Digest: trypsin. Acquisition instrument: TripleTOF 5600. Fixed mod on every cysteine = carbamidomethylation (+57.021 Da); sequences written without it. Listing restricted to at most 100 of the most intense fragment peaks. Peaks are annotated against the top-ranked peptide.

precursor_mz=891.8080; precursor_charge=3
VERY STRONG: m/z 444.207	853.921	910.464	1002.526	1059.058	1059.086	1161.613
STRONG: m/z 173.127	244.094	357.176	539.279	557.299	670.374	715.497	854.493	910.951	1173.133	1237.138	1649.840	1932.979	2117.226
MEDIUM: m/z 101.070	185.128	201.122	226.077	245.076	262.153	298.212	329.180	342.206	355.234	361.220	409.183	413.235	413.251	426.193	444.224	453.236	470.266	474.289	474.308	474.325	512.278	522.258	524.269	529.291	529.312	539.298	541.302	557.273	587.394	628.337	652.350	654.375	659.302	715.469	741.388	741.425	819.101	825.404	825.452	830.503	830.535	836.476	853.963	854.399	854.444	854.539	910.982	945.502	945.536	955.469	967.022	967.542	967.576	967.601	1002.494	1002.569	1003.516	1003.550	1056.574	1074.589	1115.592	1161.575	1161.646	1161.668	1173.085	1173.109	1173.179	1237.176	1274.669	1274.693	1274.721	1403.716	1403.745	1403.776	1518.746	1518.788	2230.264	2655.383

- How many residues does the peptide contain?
  24 residues in total.

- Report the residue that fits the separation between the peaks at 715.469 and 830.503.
  The residue matching the gap of 115.034 is aspartate (D), residue mass 115.027.

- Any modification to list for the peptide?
  The answer is no.

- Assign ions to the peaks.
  [(262.15, "y2"), (361.22, "y3"), (474.31, "y4"), (587.39, "y5"), (715.47, "y6"), (830.50, "y7"), (945.54, "y8"), (1074.59, "y9"), (1161.61, "y10"), (1274.69, "y11"), (1403.75, "y12"), (1518.75, "y13"), (825.40, "y14^2"), (853.92, "y15^2"), (910.46, "y16^2"), (1932.98, "y17"), (1002.53, "y18^2"), (1059.06, "y19^2"), (1115.59, "y20^2"), (1173.11, "y21^2"), (1237.14, "y22^2"), (201.12, "b2"), (329.18, "b3"), (444.21, "b4"), (557.30, "b5"), (670.37, "b6"), (741.43, "b7"), (854.49, "b8"), (967.58, "b9"), (1056.57, "y9-H2O"), (426.19, "b4-H2O"), (539.28, "b5-H2O"), (836.48, "b8-H2O"), (173.13, "a2"), (185.13, "IA internal"), (244.09, "QD internal"), (245.08, "DE internal"), (298.21, "IIA internal"), (355.23, "AILG internal"), (357.18, "LQD internal"), (101.07, "imm Q")]

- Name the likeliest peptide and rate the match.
  1. SLQDIIAILGMDELSEDDKLIVSR | high

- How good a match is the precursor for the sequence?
  Error +3.0 ppm vs. calculated m/z 891.8054.

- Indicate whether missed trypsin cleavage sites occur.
  1 altogether: after K19.

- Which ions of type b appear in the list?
  b2, b3, b4, b5, b6, b7, b8 and b9.